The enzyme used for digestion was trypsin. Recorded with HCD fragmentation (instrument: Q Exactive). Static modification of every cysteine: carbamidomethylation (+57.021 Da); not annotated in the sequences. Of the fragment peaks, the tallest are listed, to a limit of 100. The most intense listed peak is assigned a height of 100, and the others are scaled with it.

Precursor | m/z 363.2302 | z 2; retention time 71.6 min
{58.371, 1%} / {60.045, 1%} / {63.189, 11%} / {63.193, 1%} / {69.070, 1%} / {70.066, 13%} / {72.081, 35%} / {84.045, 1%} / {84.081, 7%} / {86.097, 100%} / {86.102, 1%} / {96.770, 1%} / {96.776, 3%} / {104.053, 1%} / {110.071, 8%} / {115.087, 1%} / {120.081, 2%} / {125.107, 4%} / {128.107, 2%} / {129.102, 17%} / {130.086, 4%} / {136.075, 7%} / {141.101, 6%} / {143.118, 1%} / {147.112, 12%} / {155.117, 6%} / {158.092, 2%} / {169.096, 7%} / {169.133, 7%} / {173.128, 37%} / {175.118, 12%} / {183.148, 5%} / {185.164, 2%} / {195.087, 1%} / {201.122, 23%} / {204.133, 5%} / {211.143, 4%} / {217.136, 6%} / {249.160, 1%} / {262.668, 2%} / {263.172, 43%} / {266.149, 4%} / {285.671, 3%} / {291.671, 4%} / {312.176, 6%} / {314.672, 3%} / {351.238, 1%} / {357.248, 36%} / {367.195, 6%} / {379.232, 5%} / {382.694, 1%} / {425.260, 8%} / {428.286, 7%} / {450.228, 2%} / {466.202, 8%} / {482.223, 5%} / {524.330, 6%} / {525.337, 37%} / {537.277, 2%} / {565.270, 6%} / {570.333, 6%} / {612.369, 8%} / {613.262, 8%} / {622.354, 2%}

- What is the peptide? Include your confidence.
  LSPAPIK
ID confidence: 99%
Competing matches: n/a

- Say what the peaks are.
  147.112 = y1 +K; 357.248 = y3 +PI; 428.286 = y4 +A; 525.337 = y5 +P; 263.172 = y5 2+; 612.369 = y6 +S; 201.122 = b2 +LS; 129.102 = y1-H2O; 130.086 = y1-NH3; 173.128 = a2; 141.101 = internal PA-CO; 169.096 = internal PA; 183.148 = internal PI-CO; 211.143 = internal PI; 266.149 = internal PAP; 379.232 = internal PAPI; 60.045 = immonium S; 70.066 = immonium P; 84.081 = immonium K-NH3; 86.097 = immonium L/I
Another precursor seems to contribute: HGVDGVVIHR (3+, m/z 363.54): 175.118 = y1; 195.087 = b2; 312.176 = y2; 425.260 = y3; 466.202 = b5; 524.330 = y4; 565.270 = b6